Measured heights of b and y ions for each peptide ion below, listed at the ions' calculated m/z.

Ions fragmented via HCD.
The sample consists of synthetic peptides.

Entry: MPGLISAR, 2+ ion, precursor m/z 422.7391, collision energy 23
m/z=229.1005, I=50, annotation=b2
m/z=286.1220, I=20, annotation=b3
m/z=333.1881, I=60, annotation=y3
m/z=357.2189, I=999, annotation=y7 2+
m/z=399.2061, I=40, annotation=b4
m/z=446.2722, I=150, annotation=y4
m/z=512.2901, I=20, annotation=b5
m/z=559.3562, I=30, annotation=y5
m/z=616.3777, I=270, annotation=y6
m/z=713.4304, I=380, annotation=y7

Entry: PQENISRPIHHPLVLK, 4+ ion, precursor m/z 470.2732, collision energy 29
m/z=147.1128, I=464, annotation=y1
m/z=226.1186, I=178, annotation=b2
m/z=260.1969, I=178, annotation=y2
m/z=285.2047, I=571, annotation=y5 2+
m/z=353.7342, I=321, annotation=y6 2+
m/z=355.1612, I=71, annotation=b3
m/z=359.2653, I=107, annotation=y3
m/z=437.2302, I=178, annotation=b11 3+
m/z=461.7407, I=107, annotation=b8 2+
m/z=469.5811, I=107, annotation=b12 3+
m/z=472.3493, I=71, annotation=y4
m/z=507.2758, I=392, annotation=b13 3+
m/z=508.6438, I=36, annotation=y13 3+
m/z=518.2827, I=143, annotation=b9 2+
m/z=527.3320, I=71, annotation=y9 2+
m/z=540.2986, I=428, annotation=b14 3+
m/z=551.6580, I=143, annotation=y14 3+
m/z=569.4021, I=749, annotation=y5
m/z=577.9933, I=71, annotation=b15 3+
m/z=582.2882, I=71, annotation=b5
m/z=586.8122, I=999, annotation=b10 2+
m/z=594.3442, I=71, annotation=y15 3+
m/z=655.3416, I=285, annotation=b11 2+
m/z=706.4610, I=36, annotation=y6
m/z=760.4100, I=71, annotation=b13 2+
m/z=762.4621, I=71, annotation=y13 2+
m/z=809.9443, I=107, annotation=b14 2+
m/z=1035.5582, I=143, annotation=b9
m/z=1172.6171, I=143, annotation=b10

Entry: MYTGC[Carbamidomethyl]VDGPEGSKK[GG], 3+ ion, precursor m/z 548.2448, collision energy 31
m/z=261.1557, I=290, annotation=y1
m/z=295.1111, I=440, annotation=b2
m/z=380.2034, I=989, annotation=y6 2+
m/z=389.2507, I=240, annotation=y2
m/z=396.1588, I=150, annotation=b3
m/z=408.7141, I=190, annotation=y7 2+
m/z=476.2827, I=390, annotation=y3
m/z=533.3042, I=999, annotation=y4
m/z=595.7772, I=70, annotation=y10 2+
m/z=613.2109, I=260, annotation=b5
m/z=624.2879, I=80, annotation=y11 2+
m/z=662.3468, I=430, annotation=y5
m/z=674.8117, I=110, annotation=y12 2+
m/z=756.3434, I=130, annotation=y13 2+
m/z=759.3995, I=669, annotation=y6
m/z=816.4210, I=569, annotation=y7
m/z=827.3062, I=100, annotation=b7
m/z=884.3277, I=90, annotation=b8
m/z=931.4479, I=589, annotation=y8
m/z=1030.5164, I=170, annotation=y9